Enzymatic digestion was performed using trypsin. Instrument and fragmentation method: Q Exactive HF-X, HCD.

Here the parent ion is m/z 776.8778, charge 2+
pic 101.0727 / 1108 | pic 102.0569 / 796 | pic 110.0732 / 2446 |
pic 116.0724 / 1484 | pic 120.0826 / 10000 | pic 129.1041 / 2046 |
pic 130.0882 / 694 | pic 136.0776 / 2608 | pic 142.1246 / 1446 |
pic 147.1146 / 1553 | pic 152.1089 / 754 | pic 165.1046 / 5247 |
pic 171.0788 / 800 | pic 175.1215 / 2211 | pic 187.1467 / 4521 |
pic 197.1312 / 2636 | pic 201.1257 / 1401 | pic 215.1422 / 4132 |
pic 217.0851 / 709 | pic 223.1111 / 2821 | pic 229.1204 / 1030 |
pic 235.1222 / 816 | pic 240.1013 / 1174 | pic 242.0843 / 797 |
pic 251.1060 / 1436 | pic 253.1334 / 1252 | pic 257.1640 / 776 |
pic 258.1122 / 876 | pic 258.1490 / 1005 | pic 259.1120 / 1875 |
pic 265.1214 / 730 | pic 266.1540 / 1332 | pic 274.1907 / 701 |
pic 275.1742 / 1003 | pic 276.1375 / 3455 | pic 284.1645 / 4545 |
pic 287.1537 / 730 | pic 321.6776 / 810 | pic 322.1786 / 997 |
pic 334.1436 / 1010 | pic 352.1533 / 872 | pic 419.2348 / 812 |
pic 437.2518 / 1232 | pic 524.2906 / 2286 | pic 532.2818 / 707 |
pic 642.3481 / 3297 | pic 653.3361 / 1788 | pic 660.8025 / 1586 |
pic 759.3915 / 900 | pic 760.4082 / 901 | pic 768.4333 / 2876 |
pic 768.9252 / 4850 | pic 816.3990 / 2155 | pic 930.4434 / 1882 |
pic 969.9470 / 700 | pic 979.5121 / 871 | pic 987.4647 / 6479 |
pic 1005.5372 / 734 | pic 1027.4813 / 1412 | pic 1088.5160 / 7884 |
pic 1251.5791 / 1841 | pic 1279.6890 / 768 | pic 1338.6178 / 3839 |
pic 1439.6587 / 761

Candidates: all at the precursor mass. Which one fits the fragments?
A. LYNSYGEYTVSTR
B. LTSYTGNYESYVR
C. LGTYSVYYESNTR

LTSYTGNYESYVR, choice B. Matched b and y ions by option: 2 for A, 13 for B and 2 for C.

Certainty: firm, 99%
Marked peaks: y1 at 175.12, y2 at 274.19, y3 at 437.25, y4 at 524.29, y5 at 653.34, y6 at 816.40, y7 at 930.44, y8 at 987.46, y9 at 1088.52, y10 at 1251.58, y11 at 1338.62, y12 at 1439.66, b2 at 215.14, y2-NH3 at 257.16, y11-H2O^2 at 660.80, b2-H2O at 197.13, b3-H2O at 284.16, a2 at 187.15, internal ES at 217.09, internal SY-CO at 223.11, internal SY at 251.11, internal YT at 265.12, internal TSY-H2O at 334.14, internal TSY at 352.15, imm(E) at 102.06, imm(Y) at 136.08